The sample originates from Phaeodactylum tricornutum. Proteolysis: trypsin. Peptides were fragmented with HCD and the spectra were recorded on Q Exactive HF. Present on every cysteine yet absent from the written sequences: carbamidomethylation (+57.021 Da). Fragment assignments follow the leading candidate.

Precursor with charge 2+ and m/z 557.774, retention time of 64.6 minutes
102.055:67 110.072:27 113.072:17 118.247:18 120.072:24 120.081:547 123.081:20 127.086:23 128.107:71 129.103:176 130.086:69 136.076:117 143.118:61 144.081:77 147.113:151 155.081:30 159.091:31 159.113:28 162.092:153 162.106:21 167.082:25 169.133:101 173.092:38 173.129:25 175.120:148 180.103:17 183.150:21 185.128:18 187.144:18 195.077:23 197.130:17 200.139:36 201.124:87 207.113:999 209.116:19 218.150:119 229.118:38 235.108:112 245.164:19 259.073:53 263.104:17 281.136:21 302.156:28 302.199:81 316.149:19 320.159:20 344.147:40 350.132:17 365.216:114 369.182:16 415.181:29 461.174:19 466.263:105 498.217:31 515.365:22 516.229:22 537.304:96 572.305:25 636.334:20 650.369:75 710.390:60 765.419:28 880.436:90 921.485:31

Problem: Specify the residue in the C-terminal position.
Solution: The residue is lysine (K).

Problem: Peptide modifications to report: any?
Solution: No, there is none to report.

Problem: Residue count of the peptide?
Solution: Its length is 10 residues.

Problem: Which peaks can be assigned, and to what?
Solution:
ion	m/z
y1	147.113
y2	218.150
y3	365.216
y4	466.263
y5	537.304
y7	765.419
y8	880.436
b2	235.108
b3	350.132
y1-H2O	129.103
y1-NH3	130.086
y2-H2O	200.139
y2-NH3	201.124
a2	207.113
AT-H2O internal	155.081
AT internal	173.092
LA internal	185.128
DL internal	229.118
FD internal	263.104
ATF internal	320.159
DDL internal	344.147
DDLA internal	415.181
F immonium	120.081

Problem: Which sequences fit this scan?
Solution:
* SFDDLATFAK: secure, 99%

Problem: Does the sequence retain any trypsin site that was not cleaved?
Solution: None.

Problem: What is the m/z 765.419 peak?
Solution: The peak at m/z 765.419 is assigned to y7, which represents the last 7 residues (DLATFAK), charge 1+.

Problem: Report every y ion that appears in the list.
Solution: y1, y2, y3, y4, y5, y7 and y8.

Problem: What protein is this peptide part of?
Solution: Thioredoxin domain-containing protein (PTTT1_LOCUS926, A0A8J9T430), residues 66 to 75.